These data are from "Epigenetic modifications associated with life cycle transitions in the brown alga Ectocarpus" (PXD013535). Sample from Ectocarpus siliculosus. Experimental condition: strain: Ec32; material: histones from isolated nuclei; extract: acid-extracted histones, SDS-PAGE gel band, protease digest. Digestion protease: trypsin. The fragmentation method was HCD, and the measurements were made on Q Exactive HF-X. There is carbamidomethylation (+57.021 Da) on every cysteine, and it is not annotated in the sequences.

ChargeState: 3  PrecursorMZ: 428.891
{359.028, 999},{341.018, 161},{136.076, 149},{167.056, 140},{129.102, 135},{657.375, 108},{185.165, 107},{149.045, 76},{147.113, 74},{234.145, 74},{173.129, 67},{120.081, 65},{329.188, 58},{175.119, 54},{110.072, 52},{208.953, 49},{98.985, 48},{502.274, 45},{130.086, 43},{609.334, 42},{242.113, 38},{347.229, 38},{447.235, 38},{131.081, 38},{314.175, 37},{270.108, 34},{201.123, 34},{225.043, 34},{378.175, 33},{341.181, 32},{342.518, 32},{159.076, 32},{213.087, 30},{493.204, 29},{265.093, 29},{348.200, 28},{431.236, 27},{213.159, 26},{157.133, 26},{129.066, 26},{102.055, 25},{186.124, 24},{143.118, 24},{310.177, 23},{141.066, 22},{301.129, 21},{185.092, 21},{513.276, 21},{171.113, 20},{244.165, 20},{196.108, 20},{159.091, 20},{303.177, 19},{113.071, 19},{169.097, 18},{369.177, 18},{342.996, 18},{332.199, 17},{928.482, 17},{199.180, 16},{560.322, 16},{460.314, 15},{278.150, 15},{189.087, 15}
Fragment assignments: 147.113 is y1; 310.177 is y2; 447.235 is y3; 560.322 is y4; 657.375 is y5; 329.188 is y5++; 928.482 is y8; 513.276 is y9++; 342.518 is y9+++; 159.076 is b2; 129.102 is y1-H2O; 130.086 is y1-NH3; 141.066 is b2-H2O; 242.113 is b3-H2O; 131.081 is a2; 110.072 is immonium H; 136.076 is immonium Y
Sequences that fit:
* GTTPDGVPLHYK	very strong
Modifications: none
Chemical formula: C58H89N15O18
Monoisotopic mass: 1283.6510 Da
Explained intensity: 25%
Bonds covered: 8 of 11
Source protein: peptidylprolyl isomerase (FKB12, D8LKW9)
Residues: 355-366
Residues the ladder does not order: G1-T2, D5-V7